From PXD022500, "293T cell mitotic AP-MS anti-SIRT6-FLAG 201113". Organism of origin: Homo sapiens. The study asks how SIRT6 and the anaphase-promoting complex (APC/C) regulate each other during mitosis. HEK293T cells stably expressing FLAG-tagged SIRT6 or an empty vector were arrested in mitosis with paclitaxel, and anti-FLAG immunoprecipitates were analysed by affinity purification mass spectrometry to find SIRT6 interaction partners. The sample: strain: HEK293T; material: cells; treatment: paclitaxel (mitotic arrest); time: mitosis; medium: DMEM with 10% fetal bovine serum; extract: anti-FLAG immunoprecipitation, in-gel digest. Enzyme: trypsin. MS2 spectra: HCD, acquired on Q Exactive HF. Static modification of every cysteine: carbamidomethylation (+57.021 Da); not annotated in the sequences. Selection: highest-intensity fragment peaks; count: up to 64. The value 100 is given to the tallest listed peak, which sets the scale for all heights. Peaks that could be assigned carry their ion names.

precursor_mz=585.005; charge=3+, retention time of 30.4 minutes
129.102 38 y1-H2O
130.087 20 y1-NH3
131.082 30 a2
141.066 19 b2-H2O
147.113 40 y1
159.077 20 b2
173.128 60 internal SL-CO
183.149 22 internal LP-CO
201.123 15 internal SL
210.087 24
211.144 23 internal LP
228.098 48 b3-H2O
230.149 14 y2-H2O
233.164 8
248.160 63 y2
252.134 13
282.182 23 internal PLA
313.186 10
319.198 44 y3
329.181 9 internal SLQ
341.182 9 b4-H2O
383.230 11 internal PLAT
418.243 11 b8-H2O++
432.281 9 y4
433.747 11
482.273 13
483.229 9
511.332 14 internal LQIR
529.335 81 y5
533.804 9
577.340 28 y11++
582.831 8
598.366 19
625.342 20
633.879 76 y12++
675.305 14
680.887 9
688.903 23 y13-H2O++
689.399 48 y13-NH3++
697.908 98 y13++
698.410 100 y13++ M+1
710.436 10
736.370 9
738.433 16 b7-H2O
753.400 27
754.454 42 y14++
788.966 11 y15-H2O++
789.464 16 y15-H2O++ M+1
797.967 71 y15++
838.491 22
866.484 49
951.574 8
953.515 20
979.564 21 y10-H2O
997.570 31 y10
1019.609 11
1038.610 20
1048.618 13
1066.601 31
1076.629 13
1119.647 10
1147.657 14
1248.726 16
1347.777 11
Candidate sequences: {"GTSLQIRPSGNLPLATK": "very strong, 99%"}
Mods: none; Formula: C76H133N23O24; Monoisotopic mass: 1751.9894 Da; Explained intensity: 73%; Bonds covered: 11 of 16; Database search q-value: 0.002; Source protein: NAD-dependent protein deacylase sirtuin-6 (SIRT6, Q8N6T7); Protein positions: 214-230; Precursor neutral mass: 1751.993 Da; Residues the ladder does not order: G1-T2, P8-L12